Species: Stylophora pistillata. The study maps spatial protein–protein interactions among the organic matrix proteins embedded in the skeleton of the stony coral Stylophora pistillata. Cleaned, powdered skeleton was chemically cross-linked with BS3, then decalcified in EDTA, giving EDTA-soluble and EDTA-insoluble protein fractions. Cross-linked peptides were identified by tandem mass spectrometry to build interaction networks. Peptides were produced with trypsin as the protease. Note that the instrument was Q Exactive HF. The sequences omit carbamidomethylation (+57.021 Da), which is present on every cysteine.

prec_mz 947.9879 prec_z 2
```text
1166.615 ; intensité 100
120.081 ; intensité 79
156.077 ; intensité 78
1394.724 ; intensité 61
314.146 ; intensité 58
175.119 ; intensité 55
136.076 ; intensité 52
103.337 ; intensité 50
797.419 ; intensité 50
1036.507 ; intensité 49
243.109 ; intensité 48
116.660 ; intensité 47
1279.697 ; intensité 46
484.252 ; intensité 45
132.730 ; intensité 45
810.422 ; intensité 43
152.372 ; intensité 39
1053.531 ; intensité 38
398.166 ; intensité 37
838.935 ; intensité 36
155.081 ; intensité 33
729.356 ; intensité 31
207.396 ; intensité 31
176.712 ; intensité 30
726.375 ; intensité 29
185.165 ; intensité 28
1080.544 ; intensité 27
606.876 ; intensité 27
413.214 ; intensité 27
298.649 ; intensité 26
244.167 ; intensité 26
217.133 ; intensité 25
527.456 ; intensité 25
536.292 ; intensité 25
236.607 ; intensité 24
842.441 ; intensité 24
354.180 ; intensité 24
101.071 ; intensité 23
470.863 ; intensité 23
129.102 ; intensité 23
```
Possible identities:
  AFGPGADILQQAELAVASH [near certain, 99%]
Mods: none | Formula: C84H131N23O27 | Theoretical neutral mass: 1893.9585 Da | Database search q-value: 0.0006 | Measured neutral mass: 1893.961 Da | Cleavage: one end was not made by the enzyme | Order not fixed by the main ion series: A1-F2, P4-A6, E13-L14
Fragment ions: 1166.615: y11; 120.081: imm F; 156.077: y1; 1394.724: y13; 314.146: y3; 797.419: y8; 1036.507: y10-NH3; 243.109: y2; 1279.697: y12; 484.252: y5; 810.422: y16++; 1053.531: y10; 838.935: y17++; 155.081: internal-GP; 729.356: b8; 726.375: y7; 1080.544: b11-H2O; 413.214: y4; 842.441: b9; 101.071: imm Q